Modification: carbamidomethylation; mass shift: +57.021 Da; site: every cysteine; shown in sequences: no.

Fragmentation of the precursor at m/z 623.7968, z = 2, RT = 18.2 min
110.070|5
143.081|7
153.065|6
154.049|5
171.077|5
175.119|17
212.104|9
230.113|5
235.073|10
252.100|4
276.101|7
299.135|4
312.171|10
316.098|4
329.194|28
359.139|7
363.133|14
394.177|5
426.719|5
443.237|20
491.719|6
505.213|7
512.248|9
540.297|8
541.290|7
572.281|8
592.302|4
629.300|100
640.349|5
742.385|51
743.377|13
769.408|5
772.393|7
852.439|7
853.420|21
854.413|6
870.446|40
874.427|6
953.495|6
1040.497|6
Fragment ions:
y1: 175.119
y3: 329.194
y4: 443.237
y5: 572.281
y6: 629.300
y7: 742.385
y8: 870.446
b2: 143.081
b3: 230.113
b5: 505.213
y8-H2O: 852.439
y8-NH3: 853.420
y8-H2O^2: 426.719
b3-H2O: 212.104
b4-H2O: 359.139
SM(ox) internal: 235.073
M(ox)Q internal: 276.101
SM(ox)Q internal: 363.133
Sequence: AASM(ox)QIGENPGR (prob. 99%)
Modified residues: oxidation on M4; Formula: C49H83N17O19S; Mass error: +1.5 ppm

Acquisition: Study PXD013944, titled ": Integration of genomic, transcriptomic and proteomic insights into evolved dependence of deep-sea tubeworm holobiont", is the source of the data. Sample details: organism: Paraescarpia echinospica with endosymbiont; material: trophosome; setting: deep-sea cold seep. The peptides result from digestion with trypsin. Instrument: LTQ Orbitrap.